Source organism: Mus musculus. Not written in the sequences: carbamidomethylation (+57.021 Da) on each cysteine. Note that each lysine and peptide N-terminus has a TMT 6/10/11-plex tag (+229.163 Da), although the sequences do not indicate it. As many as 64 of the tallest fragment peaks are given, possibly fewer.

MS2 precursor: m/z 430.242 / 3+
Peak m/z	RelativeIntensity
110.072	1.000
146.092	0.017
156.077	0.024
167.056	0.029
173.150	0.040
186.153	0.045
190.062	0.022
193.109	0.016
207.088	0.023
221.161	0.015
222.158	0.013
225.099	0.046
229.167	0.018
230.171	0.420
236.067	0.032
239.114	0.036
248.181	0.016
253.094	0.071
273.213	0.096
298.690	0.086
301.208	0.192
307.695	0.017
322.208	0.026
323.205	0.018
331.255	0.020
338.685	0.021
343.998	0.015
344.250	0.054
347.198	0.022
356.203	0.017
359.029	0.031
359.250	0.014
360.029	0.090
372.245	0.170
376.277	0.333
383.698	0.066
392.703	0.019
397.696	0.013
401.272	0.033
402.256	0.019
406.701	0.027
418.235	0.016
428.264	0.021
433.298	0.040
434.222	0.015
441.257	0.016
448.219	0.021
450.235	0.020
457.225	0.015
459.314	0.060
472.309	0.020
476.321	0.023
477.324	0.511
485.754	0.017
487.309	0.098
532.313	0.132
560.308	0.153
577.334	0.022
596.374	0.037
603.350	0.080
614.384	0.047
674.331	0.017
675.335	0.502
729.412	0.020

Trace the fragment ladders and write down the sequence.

Neutral mass 1287.704 Da (precursor m/z 430.242, 3+).

y series (read from the C-terminus; start 19.018, water plus a proton):
y1 376.277: +357.259 = K(+229.16)
y2 477.324: +101.047 = T
y3 614.384: +137.060 = H
y4 729.412: +115.028 = maybe D
From: last y ion; to: whole peptide (MH+); difference: 559.30 = unidentified residues

For the b series, read from the N-terminus and start from a proton (1.007):
b1 301.208: +300.201 = A with the terminal +229.16
b2 372.245: +71.037 = A
b4 560.308: +188.063 = a gap (could be G + M, or S + T, in either order)
b5 675.335: +115.027 = maybe D
From the final b ion to the full peptide (MH+, water subtracted): 595.37 = unidentified residues

These singly charged ions give only part of the sequence: AA[gap 188.063][gap 115.027]HTK.

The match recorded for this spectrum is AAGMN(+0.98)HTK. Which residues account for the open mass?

188.063: GM, 188.062 by calculation
115.027: N(+0.98), 115.027 by calculation
Whole peptide: calculated 1287.701 Da, measured 1287.704.

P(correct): 99%
Assignments: {"376.277": "y1 +K", "477.324": "y2 +T", "614.384": "y3 +H", "307.695": "y3++", "729.412": "y4 +N(+0.98)", "301.208": "b1 +A", "372.245": "b2 +A", "560.308": "b4 +GM", "675.335": "b5 +N(+0.98)", "406.701": "b6++ +H", "457.225": "b7++ +T", "359.250": "y1-NH3", "459.314": "y2-H2O", "596.374": "y3-H2O", "298.690": "y3-H2O++", "356.203": "y4-H2O++", "450.235": "y6-H2O++", "485.754": "y7-H2O++", "397.696": "b6-H2O++", "448.219": "b7-H2O++", "273.213": "a1", "344.250": "a2", "401.272": "a3", "532.313": "a4", "225.099": "internal-N(+0.98)H-CO", "239.114": "internal-HT", "253.094": "internal-N(+0.98)H", "110.072": "H immonium", "230.171": "intact tag"}